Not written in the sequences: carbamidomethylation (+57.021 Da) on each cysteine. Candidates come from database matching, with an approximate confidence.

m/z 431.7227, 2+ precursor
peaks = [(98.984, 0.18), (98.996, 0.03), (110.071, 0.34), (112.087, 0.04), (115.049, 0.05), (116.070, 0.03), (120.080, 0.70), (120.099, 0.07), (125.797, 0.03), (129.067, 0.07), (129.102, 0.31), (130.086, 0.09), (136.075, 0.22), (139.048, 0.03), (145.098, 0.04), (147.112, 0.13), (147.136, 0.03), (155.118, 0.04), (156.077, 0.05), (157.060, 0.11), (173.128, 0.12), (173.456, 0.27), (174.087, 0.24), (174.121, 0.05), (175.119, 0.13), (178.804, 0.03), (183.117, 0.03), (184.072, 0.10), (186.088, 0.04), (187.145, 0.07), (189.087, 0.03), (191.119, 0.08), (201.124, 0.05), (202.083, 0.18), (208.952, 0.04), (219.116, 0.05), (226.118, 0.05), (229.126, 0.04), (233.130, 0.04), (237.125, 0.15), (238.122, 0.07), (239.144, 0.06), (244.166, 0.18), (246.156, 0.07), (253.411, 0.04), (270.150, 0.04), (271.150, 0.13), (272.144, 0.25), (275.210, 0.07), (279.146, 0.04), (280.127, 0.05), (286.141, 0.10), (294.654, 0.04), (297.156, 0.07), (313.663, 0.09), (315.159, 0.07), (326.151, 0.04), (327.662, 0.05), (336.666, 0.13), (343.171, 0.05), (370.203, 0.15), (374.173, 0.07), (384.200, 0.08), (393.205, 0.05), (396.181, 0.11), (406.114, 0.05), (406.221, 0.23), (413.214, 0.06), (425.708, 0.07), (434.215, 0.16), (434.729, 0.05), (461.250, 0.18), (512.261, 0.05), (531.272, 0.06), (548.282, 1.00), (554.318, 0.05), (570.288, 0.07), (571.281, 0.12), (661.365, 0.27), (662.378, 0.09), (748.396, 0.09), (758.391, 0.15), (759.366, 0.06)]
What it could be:
  NSISTNAR - secure, 99%
Molecular formula: C33H59N13O14
Matched intensity: 26%
Bonds covered: 6 of 7
Protein: Uncharacterized protein (HMPREF0397_0275, D5RAP0)
Species: Fusobacterium nucleatum
Labelled peaks: 112.087 [Imm-R-NH3] | 174.087 [a2] | 175.119 [y1] | 184.072 [b2-H2O] | 202.083 [b2] | 246.156 [y2] | 297.156 [b3-H2O] | 343.171 [y3-NH3] | 461.250 [y4] | 548.282 [y5] | 661.365 [y6] | 748.396 [y7]

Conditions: Sampled organism(s): Fusobacterium nucleatum subsp. nucleatum ATCC 23726. Conditions of this sample: strain: ATCC 23726. Protease for the digest: trypsin. For these measurements the instrument was Orbitrap Fusion and fragmentation was done by HCD.